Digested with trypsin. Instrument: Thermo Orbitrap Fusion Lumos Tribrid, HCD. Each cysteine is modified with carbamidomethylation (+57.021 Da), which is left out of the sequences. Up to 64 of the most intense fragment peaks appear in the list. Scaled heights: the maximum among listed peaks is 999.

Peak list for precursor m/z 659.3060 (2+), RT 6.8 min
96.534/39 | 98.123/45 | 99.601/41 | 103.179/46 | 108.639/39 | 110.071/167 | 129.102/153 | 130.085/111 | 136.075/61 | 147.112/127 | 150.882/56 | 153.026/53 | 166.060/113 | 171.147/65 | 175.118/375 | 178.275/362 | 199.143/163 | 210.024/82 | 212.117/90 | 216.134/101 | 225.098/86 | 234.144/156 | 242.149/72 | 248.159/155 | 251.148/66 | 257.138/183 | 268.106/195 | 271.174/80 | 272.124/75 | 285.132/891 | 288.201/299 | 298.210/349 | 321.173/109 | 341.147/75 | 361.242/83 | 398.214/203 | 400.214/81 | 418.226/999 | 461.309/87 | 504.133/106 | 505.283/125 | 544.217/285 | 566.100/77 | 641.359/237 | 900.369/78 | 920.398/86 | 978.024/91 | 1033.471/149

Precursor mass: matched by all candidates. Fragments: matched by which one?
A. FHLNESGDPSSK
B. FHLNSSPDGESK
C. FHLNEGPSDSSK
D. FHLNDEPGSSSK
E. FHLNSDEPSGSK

FHLNESGDPSSK, listed as A. b and y ion matches: 9 for A, 6 for B, 7 for C, 7 for D and 6 for E.

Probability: 0.99
Fragment annotation:
418.23: y4
285.13: b2
398.21: b3
257.14: a2
110.07: imm. H
234.14: y2
129.10: y1-H2O
1033.47: y10
147.11: y1
130.09: y1-NH3
321.17: y3
216.13: y2-H2O
920.40: y9
400.21: y4-H2O
900.37: b8
272.12: internal PSS
251.15: internal HL